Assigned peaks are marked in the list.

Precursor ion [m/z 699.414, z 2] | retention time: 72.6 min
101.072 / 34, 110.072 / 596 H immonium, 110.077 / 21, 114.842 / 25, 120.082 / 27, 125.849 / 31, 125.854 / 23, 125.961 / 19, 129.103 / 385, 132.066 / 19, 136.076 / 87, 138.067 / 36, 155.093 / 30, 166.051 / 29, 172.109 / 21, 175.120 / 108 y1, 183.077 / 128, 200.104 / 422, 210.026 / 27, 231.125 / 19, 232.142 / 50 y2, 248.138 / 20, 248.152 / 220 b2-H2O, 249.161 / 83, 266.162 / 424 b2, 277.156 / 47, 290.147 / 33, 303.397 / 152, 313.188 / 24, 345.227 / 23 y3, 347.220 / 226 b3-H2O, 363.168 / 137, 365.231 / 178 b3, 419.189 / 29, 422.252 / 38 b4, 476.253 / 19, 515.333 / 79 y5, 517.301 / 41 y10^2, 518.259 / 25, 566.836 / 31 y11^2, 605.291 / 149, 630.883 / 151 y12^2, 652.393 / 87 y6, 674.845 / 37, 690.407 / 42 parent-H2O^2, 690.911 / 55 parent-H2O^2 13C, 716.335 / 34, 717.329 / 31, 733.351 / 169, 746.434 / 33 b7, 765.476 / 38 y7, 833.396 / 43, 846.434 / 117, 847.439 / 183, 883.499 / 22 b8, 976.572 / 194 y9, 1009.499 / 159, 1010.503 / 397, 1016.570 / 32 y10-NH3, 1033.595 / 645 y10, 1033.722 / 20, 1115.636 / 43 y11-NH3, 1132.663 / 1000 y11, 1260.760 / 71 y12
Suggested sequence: HKVGPNLHGLIGR
Probability: 99%
Next best: nothing close
Elemental formula: C62H104N22O15; Calculated mass: 1396.8052 Da; Bonds covered: 10 of 12; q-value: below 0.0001; Protein: Cytochrome c-2 (Cyt-c-p, P84029); Residues: 31-43; Protein's organism: Drosophila melanogaster

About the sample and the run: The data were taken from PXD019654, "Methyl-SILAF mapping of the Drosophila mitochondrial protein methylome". Sample organism: Drosophila melanogaster. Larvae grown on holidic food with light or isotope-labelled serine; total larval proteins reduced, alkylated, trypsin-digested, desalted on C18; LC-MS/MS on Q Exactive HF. The proteins had been digested by trypsin. Fragmented using HCD.